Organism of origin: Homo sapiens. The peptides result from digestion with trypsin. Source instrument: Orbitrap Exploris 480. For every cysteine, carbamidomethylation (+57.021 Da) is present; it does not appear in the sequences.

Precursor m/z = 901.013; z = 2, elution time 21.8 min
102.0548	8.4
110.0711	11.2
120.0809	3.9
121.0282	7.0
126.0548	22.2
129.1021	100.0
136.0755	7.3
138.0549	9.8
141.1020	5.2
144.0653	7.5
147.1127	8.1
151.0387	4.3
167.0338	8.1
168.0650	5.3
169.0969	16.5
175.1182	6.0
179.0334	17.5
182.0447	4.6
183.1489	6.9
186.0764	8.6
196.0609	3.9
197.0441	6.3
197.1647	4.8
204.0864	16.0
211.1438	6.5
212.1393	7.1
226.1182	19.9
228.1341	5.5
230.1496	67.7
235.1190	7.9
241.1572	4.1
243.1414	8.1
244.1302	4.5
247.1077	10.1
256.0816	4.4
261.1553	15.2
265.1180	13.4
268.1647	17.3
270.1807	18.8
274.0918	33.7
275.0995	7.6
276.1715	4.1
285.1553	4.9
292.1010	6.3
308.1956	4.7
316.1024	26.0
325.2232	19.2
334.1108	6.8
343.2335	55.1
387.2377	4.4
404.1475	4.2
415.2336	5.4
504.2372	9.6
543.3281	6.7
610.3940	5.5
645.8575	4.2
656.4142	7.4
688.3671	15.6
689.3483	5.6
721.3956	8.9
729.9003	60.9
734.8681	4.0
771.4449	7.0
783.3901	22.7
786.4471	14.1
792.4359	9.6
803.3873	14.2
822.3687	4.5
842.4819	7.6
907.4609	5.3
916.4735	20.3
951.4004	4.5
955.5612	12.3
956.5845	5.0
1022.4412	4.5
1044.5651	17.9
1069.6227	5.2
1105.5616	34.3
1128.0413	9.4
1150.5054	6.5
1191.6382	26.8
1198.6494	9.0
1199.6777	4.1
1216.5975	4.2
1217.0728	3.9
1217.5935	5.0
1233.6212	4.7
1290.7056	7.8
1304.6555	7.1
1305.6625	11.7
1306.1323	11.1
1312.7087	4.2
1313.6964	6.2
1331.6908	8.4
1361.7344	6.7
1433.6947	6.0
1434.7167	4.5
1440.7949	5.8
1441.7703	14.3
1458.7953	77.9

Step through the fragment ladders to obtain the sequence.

Taking the precursor at m/z 901.013 with its charge of 2+, we get a neutral mass of 1800.011 Da.

y series, C-terminal residue first, counted from water plus a proton (19.018):
y1 147.1127: +128.0949 = K
y2 261.1553: +114.0426 = N
y4 504.2372: +243.0819 = possibly D + Q, or E + N, or G + W (order not shown)
y6 688.3671: +184.1299 = possibly A + L/I (order not shown)
y7 803.3873: +115.0202 = D
y8 916.4735: +113.0862 = L/I
y9 1044.5651: +128.0916 = K
y10 1191.6382: +147.0731 = F
y11 1290.7056: +99.0674 = V
y12 1361.7344: +71.0288 = A
y13 1458.7953: +97.0609 = P
Taking the last y ion from MH+ leaves 342.22 = an unresolved gap

b series read N-terminus first; origin at a proton (1.007):
b2 230.1496: +229.1423 = possibly K + T (order not shown)
b3 343.2335: +113.0839 = L/I
b(n) 610.3940: +267.1605 = an unresolved gap

What the steps support is [gap 229.1423]LPAVFKLD[gap 184.1299][gap 243.0819]NK; they leave the rest open. Mass does not tell L from I, so L stands for either.

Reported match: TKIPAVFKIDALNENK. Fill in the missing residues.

229.1423 Da is TK, whose residues add up to 229.143.
184.1299 Da is AL, whose residues add up to 184.121.
243.0819 Da is NE, whose residues add up to 243.086.
The peptide's calculated mass is 1800.015 Da.

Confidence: 99%
Interpreted peaks:
* 102.05 = imm(E)
* 120.08 = imm(F)
* 129.10 = y1-H2O
* 147.11 = y1
* 212.14 = b2-H2O
* 230.15 = b2
* 244.13 = y2-NH3
* 261.16 = y2
* 268.16 = internal PAV
* 325.22 = b3-H2O
* 343.23 = b3
* 415.23 = internal PAVF
* 504.24 = y4
* 543.33 = internal PAVFK
* 610.39 = b6
* 645.86 = y11^2
* 656.41 = internal PAVFKI
* 688.37 = y6
* 721.40 = y13-NH3^2
* 729.90 = y13^2
* 786.45 = y14^2
* 803.39 = y7
* 916.47 = y8
* 1044.57 = y9
* 1191.64 = y10
* 1290.71 = y11
* 1361.73 = y12
* 1440.79 = y13-H2O
* 1441.77 = y13-NH3
* 1458.80 = y13